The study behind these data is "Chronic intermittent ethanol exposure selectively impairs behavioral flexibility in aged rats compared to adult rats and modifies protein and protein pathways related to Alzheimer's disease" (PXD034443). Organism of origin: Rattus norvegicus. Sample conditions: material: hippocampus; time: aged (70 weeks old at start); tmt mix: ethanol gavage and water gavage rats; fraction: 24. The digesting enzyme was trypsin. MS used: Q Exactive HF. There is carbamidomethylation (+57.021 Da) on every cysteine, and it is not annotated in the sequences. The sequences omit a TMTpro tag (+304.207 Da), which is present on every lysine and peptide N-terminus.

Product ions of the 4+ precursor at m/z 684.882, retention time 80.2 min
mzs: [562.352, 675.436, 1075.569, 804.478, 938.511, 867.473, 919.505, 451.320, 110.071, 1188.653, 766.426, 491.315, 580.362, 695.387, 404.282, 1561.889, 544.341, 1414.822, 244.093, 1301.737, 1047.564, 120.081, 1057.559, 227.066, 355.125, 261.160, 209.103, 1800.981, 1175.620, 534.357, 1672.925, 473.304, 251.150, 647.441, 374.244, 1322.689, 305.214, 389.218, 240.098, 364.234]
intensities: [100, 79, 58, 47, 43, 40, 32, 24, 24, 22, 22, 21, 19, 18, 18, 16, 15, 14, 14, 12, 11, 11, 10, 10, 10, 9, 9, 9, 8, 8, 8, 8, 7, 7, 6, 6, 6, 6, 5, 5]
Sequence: VSALEDQQFLIIHATADEK (0.99)
Modified residues: only the fixed ones | Formula: C110[13C]14H200N26[15N]4O38 | Calculated monoisotopic mass: 2735.4991 Da | Explained intensity: 97% | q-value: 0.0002 | Observed mass: 2735.499 Da
Marked peaks:
m/z 451.32: y1
m/z 580.36: y2
m/z 695.39: y3
m/z 766.43: y4
m/z 867.47: y5
m/z 938.51: y6
m/z 1075.57: y7
m/z 1188.65: y8
m/z 1301.74: y9
m/z 1414.82: y10
m/z 1561.89: y11
m/z 404.28: b1
m/z 491.32: b2
m/z 562.35: b3
m/z 675.44: b4
m/z 804.48: b5
m/z 919.51: b6
m/z 1047.56: b7
m/z 1175.62: b8
m/z 1322.69: b9
m/z 1057.56: y7-H2O
m/z 1672.93: y12-NH3
m/z 1800.98: y13-NH3
m/z 473.30: b2-H2O
m/z 544.34: b3-H2O
m/z 534.36: a3
m/z 647.44: a4
m/z 209.10: int HA
m/z 244.09: int DQ
m/z 251.15: int IH
m/z 261.16: int FL
m/z 364.23: int IIH
m/z 374.24: int FLI
m/z 389.22: int QFL
m/z 110.07: Imm-H
m/z 120.08: Imm-F
m/z 305.21: whole tag